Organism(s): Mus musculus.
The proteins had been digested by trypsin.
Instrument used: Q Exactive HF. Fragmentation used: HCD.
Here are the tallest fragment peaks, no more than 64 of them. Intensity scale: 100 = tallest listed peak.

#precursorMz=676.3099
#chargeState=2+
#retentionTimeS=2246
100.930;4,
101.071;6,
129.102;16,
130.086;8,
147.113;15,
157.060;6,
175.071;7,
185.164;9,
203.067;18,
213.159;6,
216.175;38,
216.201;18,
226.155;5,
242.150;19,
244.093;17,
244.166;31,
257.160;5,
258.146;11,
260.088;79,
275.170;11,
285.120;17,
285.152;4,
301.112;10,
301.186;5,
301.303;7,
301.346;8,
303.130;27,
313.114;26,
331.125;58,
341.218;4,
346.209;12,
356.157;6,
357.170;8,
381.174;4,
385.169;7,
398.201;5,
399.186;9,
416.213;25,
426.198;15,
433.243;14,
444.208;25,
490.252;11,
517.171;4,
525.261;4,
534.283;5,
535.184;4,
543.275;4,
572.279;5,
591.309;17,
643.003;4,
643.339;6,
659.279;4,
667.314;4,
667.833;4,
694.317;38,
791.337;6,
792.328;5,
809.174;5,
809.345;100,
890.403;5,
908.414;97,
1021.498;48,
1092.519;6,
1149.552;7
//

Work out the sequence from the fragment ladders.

Since the precursor at m/z 676.3099 has charge 2+, its neutral mass is 1350.605 Da.

y ions in order from the C-terminus, measured from water plus a proton (19.018):
y1 147.113: +128.095 = K
y2 275.170: +128.057 = Q
y3 346.209: +71.039 = A
y4 433.243: +87.034 = S
y5 534.283: +101.040 = T
y6 591.309: +57.026 = G
y7 694.317: +103.008 = C
y8 809.345: +115.028 = D
y9 908.414: +99.069 = V
y10 1021.498: +113.084 = L/I
y 1149.552: +128.054 = maybe Q, or A + G; order not shown
Remainder from the last y ion to MH+: 202.06 = maybe A + M, or C + V, or D + S; order not shown

Stepping through the b ions from the N-terminus, beginning from a proton (1.007):
b2 203.067: +202.060 = maybe A + M, or C + V, or D + S; order not shown
b3 260.088: +57.021 = G
b4 331.125: +71.037 = A
b5 444.208: +113.083 = L/I
b6 543.275: +99.067 = V

These singly charged ions give only part of the sequence: {202.060}GALVDCGTSAQK. I and L are not distinguished.

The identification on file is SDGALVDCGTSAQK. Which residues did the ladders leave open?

202.060 = SD (calculated 202.059)
Total: 1350.609 Da calculated, 1350.605 Da from the precursor.

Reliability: 0.99
Explained peaks:
mz,ion
147.11,y(1)
275.17,y(2)
346.21,y(3)
433.24,y(4)
534.28,y(5)
591.31,y(6)
694.32,y(7)
809.35,y(8)
908.41,y(9)
1021.50,y(10)
1149.55,y(12)
203.07,b(2)
260.09,b(3)
331.13,b(4)
444.21,b(5)
543.28,b(6)
129.10,y(1)-H2O
130.09,y(1)-NH3
257.16,y(2)-H2O
258.15,y(2)-NH3
416.21,y(4)-NH3
791.34,y(8)-H2O
890.40,y(9)-H2O
313.11,b(4)-H2O
426.20,b(5)-H2O
525.26,b(6)-H2O
175.07,a(2)
303.13,a(4)
185.16,int LV-CO
213.16,int LV
242.15,int GAL
244.09,int DGA
341.22,int GALV
101.07,imm(Q)